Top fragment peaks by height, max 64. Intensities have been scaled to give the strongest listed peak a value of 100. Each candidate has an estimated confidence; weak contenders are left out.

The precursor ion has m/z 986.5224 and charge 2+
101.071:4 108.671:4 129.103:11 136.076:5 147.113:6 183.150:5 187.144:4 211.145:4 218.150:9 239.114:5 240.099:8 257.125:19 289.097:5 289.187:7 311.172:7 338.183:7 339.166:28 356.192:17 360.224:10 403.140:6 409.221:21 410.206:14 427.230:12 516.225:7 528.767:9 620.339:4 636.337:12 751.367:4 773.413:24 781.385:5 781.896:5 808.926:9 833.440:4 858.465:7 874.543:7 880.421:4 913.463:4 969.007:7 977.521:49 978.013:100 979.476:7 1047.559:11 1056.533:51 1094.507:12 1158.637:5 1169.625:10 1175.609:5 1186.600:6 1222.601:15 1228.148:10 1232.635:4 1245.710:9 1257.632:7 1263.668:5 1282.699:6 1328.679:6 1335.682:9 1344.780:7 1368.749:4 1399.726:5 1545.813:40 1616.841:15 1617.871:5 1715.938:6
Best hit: QQVAPLLKDVEDFEAAAK
Estimated probability: 99%
Also possible: -
Mods: none | Molecular formula: C88H142N22O29 | Precursor error: -0.5 ppm | Cleavages seen: 13 of 17 | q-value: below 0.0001 | Protein: Endolytic murein transglycosylase (mltG, F0REP8) | Residues the ladder does not order: P5-L6, V10-E11, F13-E14
Fragment matches:
147.113  y1
218.150  y2
289.187  y3
360.224  y4
636.337  y6
751.367  y7
979.476  y9
1094.507  y10
1222.601  y11
1335.682  y12
1545.813  y14
773.413  y14^2
1616.841  y15
808.926  y15^2
1715.938  y16
858.465  y16^2
257.125  b2
356.192  b3
427.230  b4
913.463  b17^2
129.103  y1-H2O
239.114  b2-H2O
240.099  b2-NH3
338.183  b3-H2O
339.166  b3-NH3
409.221  b4-H2O
410.206  b4-NH3
620.339  b6-NH3
101.071  a1
977.521  precursor-H2O^2
978.013  precursor-NH3^2
183.150  internal PL-CO
211.145  internal PL
Probable co-eluting peptide: DVGHIALNAGVGAGAEEILIPEENLGLER (3+, m/z 986.19): b11 1047.559, y9 1056.533, y10 1169.625, b14 1232.635, y11 1282.699

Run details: Species listed for the study: Cellulophaga lytica and Pseudosulfitobacter pseudonitzschiae. Sample details: material: cells from agar colonies; medium: RMAR agar (1.2% agar). Enzymatic digestion was performed using trypsin. Run on Orbitrap Exploris 480, fragmented with HCD.